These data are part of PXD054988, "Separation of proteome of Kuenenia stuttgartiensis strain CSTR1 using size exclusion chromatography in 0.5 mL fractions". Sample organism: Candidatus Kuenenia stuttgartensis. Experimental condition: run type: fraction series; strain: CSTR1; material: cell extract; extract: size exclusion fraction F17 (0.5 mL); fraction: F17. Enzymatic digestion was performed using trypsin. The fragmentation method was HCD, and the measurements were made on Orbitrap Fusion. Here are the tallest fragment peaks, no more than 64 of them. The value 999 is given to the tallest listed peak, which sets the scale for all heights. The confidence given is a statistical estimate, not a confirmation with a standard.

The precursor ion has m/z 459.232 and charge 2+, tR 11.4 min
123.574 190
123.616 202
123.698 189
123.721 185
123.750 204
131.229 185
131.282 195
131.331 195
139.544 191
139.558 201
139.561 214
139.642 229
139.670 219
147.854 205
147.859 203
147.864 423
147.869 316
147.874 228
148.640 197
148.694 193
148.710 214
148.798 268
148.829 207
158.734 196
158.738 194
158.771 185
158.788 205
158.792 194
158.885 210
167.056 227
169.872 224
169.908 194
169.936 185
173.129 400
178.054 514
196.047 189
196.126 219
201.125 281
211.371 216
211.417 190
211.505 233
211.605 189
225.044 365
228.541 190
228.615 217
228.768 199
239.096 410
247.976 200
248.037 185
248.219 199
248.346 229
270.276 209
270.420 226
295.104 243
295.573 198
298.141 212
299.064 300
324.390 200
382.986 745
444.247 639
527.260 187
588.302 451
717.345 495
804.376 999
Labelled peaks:
mz,ion
444.247,y4
588.302,y6
717.345,y7
804.376,y8
201.125,b2
173.129,a2
Call: LSEGSPAEK
How sure: good
Lower-ranked matches: none
Molecular formula: C38H64N10O16; Calculated monoisotopic mass: 916.4502 Da; Cleavages seen: 4 of 8; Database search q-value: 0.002; Measured neutral mass: 916.449 Da